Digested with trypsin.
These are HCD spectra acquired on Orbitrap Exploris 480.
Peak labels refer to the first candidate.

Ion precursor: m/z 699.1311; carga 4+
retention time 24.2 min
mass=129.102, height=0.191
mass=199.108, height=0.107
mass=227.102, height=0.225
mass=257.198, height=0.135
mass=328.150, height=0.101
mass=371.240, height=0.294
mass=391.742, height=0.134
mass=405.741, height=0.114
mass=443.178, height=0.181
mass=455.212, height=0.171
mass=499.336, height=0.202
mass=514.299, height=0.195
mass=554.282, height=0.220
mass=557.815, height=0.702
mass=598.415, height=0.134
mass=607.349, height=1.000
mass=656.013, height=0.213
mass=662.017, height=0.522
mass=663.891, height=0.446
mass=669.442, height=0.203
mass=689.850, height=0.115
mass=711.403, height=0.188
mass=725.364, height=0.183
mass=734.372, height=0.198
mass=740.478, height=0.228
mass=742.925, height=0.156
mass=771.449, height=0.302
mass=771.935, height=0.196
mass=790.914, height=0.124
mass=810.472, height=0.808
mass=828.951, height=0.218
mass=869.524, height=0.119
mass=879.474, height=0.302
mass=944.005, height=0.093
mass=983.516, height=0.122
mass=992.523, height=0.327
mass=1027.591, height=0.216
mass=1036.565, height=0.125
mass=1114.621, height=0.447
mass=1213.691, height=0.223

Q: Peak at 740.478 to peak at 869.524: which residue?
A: The step is 129.046; glutamate (E) has residue mass 129.043 and matches it.

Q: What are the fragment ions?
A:
- y3 +PVR, 371.240
- y4 +K, 499.336
- y6 +AV, 669.442
- y7 +A, 740.478
- y8 +E, 869.524
- y10 +GT, 1027.591
- y10++, 514.299
- y11 +S, 1114.621
- y11++, 557.815
- y12 +V, 1213.691
- y12++, 607.349
- y13++ +I, 663.891
- y15++ +SA, 742.925
- y17++ +DG, 828.951
- y18++ +T, 879.474
- y19++ +E, 944.005
- y20++ +P, 992.523
- y20+++, 662.017
- b2 +KK, 257.198
- b2++, 129.102
- b6, 711.403
- b7 +V, 810.472
- b7++, 405.741
- b9 +PE, 1036.565
- b14++, 734.372
- b15++ +I, 790.914
- y20-H2O++, 983.516
- b13-H2O++, 689.850
- b14-H2O++, 725.364
- internal PE-CO, 199.108
- internal PE, 227.102
- internal PET, 328.150
- internal PETD, 443.178
- internal PVEE, 455.212
- internal PVEEV, 554.282

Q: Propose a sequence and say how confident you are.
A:
  KKPVEEVPETDGSAIVSGTEAAVKPVR, firm

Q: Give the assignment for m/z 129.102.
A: For m/z 129.102, the assignment is b2++: the first 2 residues (KK), charge 2+.

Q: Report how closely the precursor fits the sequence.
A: +1.2 ppm, based on a calculated m/z of 699.1303.